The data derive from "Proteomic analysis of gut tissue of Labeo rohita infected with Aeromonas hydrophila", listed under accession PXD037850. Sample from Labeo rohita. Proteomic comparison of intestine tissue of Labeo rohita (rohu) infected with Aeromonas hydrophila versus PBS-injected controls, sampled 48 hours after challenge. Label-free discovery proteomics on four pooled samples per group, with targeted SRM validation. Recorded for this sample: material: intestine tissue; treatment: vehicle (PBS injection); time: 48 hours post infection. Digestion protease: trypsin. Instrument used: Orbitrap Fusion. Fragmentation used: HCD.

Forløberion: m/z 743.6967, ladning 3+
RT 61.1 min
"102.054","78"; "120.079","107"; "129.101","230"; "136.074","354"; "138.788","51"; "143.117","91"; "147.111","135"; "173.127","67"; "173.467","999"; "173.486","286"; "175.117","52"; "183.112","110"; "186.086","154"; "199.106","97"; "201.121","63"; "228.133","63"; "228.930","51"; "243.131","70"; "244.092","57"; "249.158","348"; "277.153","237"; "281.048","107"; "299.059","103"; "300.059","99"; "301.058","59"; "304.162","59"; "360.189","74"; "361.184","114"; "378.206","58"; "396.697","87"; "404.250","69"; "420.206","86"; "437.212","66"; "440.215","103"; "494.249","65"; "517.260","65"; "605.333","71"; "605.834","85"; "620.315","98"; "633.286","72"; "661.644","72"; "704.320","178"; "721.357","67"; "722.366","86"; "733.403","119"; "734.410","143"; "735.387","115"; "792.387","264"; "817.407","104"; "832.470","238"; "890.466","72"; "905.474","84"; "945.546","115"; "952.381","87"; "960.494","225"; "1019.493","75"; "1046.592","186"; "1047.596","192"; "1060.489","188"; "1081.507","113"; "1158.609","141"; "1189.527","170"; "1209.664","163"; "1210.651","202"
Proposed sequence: (+57.02)-LGEHNIAINEGSEQFIDSAK
Conf.: doubtful
Not ruled out: LGEH(+57.02)NIAINEGSEQFIDSAK - doubtful
Fragment assignments for the leading candidate: imm E = 102.054, imm F = 120.079, y1-H2O = 129.101, a1 = 143.117, y1 = 147.111, y2-NH3 = 201.121, b2 = 228.133, b6²⁺ = 361.184, b7²⁺ = 396.697, y4 = 420.206, b6-NH3 = 704.320, b6 = 721.357, b7 = 792.387, b8 = 905.474, y10 = 1081.507